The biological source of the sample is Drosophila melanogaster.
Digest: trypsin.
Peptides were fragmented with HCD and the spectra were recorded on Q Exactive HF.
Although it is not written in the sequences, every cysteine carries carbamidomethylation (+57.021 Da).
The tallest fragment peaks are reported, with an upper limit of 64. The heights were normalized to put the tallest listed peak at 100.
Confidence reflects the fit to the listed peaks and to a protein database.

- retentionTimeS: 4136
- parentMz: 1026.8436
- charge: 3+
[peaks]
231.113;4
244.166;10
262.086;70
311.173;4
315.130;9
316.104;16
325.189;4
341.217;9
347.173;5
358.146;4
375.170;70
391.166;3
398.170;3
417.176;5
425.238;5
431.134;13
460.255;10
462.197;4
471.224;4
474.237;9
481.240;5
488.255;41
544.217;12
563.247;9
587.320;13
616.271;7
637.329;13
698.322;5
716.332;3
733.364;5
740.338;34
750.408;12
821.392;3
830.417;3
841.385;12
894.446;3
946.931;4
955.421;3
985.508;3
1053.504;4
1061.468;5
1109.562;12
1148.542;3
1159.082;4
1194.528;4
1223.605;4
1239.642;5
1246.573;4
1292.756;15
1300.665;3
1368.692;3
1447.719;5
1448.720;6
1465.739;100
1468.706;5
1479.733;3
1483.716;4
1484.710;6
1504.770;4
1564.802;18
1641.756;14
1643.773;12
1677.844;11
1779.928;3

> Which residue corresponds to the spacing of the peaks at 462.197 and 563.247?
Observed difference: 101.050. Matching residue: threonine (T). Residue mass: 101.048.

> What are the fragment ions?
{"b4": 315.130, "y2": 316.104, "int. QVI": 341.217, "int. PVLD": 425.238, "y3": 431.134, "b5": 462.197, "y4": 544.217, "b6": 563.247, "b7-H2O": 616.271, "y6": 740.338, "y15++": 821.392, "y7": 841.385, "y17++": 946.931, "y9": 1061.468, "y20++": 1109.562, "y21++": 1159.082, "y11": 1246.573, "b13": 1300.665, "y15": 1641.756}

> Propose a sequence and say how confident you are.
1. GAADFTAQVIVLNHPGQIANGYTPVLDCH (99%)